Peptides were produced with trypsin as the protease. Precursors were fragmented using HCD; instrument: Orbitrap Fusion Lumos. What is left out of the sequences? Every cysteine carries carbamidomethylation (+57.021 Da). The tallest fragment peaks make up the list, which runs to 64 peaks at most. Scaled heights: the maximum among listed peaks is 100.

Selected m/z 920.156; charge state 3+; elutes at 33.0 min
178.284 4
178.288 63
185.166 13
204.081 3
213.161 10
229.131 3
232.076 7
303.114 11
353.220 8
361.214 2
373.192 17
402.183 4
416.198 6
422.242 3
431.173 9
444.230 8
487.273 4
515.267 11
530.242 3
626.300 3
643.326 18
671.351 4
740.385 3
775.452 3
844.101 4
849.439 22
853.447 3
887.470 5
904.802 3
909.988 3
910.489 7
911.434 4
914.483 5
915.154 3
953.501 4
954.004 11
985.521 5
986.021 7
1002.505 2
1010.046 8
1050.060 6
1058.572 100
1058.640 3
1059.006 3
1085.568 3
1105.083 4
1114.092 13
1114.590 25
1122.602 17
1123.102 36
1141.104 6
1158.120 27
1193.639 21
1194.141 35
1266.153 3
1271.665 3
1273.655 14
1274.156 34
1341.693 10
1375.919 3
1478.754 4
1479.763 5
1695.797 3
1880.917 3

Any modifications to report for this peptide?
The answer is no.

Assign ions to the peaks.
a2 185.166
int(CA-28) 204.081
b2 213.161
int(CA) 232.076
int(CAA) 303.114
b3 373.192
int(LCAA) 416.198
y4 422.242
int(CAAQ) 431.173
b4 444.230
a5 487.273
b5 515.267
b6-17 626.300
b6 643.326
y12(2+) 671.351
b7 740.385
y23(3+) 849.439
y16(2+) 909.988
prec-17(3+) 914.483
y17(2+) 953.501
y9 1002.505
y18(2+) 1010.046
y19-17(2+) 1050.060
y19(2+) 1058.572
y20-17(2+) 1114.092
y20-17(2+) 13C 1114.590
y20(2+) 1122.602
y20(2+) 13C 1123.102
y21(2+) 1158.120
y22(2+) 1193.639
y22(2+) 13C 1194.141
y23(2+) 1273.655
y23(2+) 13C 1274.156
y12 1341.693
y13 1478.754
y13 13C 1479.763

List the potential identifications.
VLCAAQPLSIQVHPNKHNSEIGFAK
Confidence: firm